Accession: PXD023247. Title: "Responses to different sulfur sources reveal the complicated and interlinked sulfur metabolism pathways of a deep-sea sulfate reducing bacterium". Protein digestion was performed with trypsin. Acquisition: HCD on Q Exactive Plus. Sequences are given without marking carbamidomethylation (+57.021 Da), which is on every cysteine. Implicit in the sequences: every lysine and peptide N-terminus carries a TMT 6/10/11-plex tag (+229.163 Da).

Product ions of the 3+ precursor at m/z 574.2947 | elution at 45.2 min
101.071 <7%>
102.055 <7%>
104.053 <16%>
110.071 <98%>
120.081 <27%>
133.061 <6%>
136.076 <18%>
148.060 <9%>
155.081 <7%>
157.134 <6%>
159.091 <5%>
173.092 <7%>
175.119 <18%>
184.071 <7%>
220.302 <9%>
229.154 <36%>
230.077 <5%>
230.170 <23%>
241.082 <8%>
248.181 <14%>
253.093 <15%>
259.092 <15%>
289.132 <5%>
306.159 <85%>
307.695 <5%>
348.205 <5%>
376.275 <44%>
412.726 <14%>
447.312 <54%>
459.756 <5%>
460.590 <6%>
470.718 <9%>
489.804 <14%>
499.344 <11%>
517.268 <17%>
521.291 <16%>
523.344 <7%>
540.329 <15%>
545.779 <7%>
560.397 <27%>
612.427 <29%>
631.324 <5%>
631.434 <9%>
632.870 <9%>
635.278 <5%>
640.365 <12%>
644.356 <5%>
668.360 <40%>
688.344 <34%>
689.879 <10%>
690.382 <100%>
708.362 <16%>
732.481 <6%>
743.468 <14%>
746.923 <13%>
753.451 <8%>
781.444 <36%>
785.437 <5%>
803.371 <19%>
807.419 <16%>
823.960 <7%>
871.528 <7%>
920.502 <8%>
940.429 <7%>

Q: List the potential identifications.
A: GFSFLHDGPLDMR
Confidence: 99%

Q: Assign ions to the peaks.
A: {"104.053": "imm(M)", "110.071": "imm(H)", "120.081": "imm(F)", "155.081": "internal GP", "175.119": "y1", "230.170": "whole tag", "253.093": "internal HD", "289.132": "y2-17", "306.159": "y2", "459.756": "b6^2", "470.718": "y8^2", "517.268": "b7^2", "521.291": "b3", "545.779": "b8^2", "631.324": "y5", "640.365": "a4", "668.360": "b4", "688.344": "y6", "708.362": "b11^2", "753.451": "a5", "781.444": "b5", "803.371": "y7", "940.429": "y8"}

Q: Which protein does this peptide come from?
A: Ribosomal RNA small subunit methyltransferase H (rsmH, A0ABX6NKR9), residues 128 to 140.